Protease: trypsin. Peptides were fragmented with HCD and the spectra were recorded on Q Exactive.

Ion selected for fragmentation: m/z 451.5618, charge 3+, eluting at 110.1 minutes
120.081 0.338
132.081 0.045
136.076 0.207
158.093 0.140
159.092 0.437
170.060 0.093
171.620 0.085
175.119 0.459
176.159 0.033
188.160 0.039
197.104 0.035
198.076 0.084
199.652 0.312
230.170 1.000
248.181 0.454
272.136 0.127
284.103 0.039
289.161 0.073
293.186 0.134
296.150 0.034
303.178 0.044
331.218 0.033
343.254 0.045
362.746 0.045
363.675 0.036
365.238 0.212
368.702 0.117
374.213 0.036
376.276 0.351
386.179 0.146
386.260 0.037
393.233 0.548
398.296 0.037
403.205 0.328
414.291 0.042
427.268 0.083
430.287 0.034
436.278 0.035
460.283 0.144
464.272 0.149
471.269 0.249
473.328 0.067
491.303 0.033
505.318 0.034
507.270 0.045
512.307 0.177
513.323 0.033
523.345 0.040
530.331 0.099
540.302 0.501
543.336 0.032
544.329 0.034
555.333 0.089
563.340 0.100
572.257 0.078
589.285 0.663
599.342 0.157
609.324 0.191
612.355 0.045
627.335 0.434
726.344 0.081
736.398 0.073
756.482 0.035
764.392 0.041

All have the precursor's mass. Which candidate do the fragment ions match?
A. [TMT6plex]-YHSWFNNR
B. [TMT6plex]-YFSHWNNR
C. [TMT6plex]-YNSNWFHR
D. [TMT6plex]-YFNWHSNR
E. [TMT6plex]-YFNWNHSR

B, that is, [TMT6plex]-YFSHWNNR.

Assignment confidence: very strong, 99%
Annotation: 120.081 (immonium F) | 136.076 (immonium Y) | 158.093 (y1-NH3+) | 159.092 (immonium W) | 175.119 (y1+) | 230.170 (whole tag) | 272.136 (y2-NH3+) | 289.161 (y2+) | 363.675 (y5++) | 365.238 (a1+) | 386.179 (y3-NH3+) | 393.233 (b1+) | 403.205 (y3+) | 512.307 (a2+) | 540.302 (b2+) | 572.257 (y4-NH3+) | 589.285 (y4+) | 599.342 (a3+) | 609.324 (b3-H2O+) | 627.335 (b3+) | 726.344 (y5+) | 736.398 (a4+) | 764.392 (b4+)